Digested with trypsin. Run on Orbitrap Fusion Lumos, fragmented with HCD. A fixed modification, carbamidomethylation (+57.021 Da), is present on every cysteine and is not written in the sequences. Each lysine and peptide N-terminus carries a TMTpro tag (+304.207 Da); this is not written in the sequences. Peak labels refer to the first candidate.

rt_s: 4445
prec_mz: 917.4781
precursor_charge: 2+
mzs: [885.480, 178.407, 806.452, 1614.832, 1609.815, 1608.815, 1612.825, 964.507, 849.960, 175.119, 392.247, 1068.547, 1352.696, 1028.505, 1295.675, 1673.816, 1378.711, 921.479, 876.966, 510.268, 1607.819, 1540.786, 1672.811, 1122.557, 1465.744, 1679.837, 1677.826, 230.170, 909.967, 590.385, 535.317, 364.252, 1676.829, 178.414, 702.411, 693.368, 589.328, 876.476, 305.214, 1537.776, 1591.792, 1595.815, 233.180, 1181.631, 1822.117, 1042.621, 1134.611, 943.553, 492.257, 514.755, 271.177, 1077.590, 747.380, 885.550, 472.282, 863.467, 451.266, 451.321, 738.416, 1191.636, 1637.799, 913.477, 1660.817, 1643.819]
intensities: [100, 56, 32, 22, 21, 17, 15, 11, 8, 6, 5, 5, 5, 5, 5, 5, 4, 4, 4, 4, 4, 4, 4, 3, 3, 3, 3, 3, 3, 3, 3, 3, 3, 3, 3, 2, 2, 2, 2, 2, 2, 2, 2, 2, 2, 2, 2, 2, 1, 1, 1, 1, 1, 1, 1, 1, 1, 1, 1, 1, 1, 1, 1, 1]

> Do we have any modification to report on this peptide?
Yes, as follows: oxidation on M2.

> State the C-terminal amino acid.
Arginine (R).

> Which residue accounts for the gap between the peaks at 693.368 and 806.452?
A gap of 113.084 fits leucine or isoleucine (L/I), residue mass 113.084.

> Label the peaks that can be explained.
a5 (885.480), y7 (806.452), b6-CH4SO (964.507), y1 (175.119), b1 (392.247), y9 (1068.547), b6 (1028.505), y11 (1295.675), y12-CH4SO (1378.711), y8 (921.479), a1 (364.252), b4-CH4SO (702.411), y6 (693.368), b3-CH4SO (589.328), cleaved tag (305.214), y10 (1181.631), b8-CH4SO (1134.611), y2-NH3 (271.177), b7-CH4SO (1077.590), y3 (451.266), b9-CH4SO (1191.636), b5 (913.477)

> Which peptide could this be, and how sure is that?
SM[Oxidation]NLFDLGGQYLR, 99%

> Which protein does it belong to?
Poly(U)-binding-splicing factor PUF60 (PUF60, Q9UHX1), residues 286 to 298.

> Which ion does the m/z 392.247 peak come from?
The identity of the m/z 392.247 peak is b1: the first residue (S), charge 1+.

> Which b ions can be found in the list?
b1, b5 and b6.